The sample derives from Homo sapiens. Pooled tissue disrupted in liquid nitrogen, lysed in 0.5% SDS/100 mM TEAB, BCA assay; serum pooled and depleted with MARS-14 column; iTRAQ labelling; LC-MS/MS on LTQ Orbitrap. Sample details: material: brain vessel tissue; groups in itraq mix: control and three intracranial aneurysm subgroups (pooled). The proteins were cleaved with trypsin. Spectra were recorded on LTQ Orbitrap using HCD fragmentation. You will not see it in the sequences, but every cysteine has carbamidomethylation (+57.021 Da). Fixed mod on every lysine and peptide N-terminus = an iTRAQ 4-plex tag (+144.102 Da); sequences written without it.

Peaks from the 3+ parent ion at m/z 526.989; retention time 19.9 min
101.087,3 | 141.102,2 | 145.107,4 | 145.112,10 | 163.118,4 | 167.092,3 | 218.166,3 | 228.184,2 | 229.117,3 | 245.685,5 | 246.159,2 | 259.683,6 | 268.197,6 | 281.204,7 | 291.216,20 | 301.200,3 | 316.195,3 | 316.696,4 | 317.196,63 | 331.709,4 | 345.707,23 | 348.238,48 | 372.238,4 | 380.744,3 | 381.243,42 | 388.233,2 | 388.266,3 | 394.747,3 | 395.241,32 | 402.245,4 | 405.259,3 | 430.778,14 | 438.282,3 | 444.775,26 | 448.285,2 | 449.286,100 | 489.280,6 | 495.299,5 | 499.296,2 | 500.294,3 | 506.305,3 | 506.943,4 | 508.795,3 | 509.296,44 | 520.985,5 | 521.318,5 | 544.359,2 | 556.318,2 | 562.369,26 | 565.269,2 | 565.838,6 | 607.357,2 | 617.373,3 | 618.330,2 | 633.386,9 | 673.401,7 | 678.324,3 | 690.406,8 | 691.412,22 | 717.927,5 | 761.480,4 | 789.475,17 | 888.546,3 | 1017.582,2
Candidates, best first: {"TKDGVVEITGK": "very likely, 90%"}
Chemical formula: C61[13C]9H123N16[15N]3O21 | Calculated monoisotopic mass: 1577.9354 Da | Cleavages seen: 10 of 10 | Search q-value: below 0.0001 | Species: Homo sapiens
Annotation: [(291.216, "y(1)"), (348.238, "y(2)"), (449.286, "y(3)"), (562.369, "y(4)"), (691.412, "y(5)"), (316.195, "y(8)(3+)"), (246.159, "b(1)"), (259.683, "b(2)(2+)"), (633.386, "b(3)"), (317.196, "b(3)(2+)"), (690.406, "b(4)"), (345.707, "b(4)(2+)"), (789.475, "b(5)"), (395.241, "b(5)(2+)"), (888.546, "b(6)"), (444.775, "b(6)(2+)"), (1017.582, "b(7)"), (509.296, "b(7)(2+)"), (565.838, "b(8)(2+)"), (544.359, "y(4)-H2O"), (673.401, "y(5)-H2O"), (500.294, "b(7)-H2O(2+)"), (607.357, "b(9)-H2O(2+)"), (218.166, "a(1)"), (761.480, "a(5)"), (520.985, "precursor-H2O(3+)"), (521.318, "precursor-NH3(3+)"), (229.117, "int VE"), (388.233, "int KD")]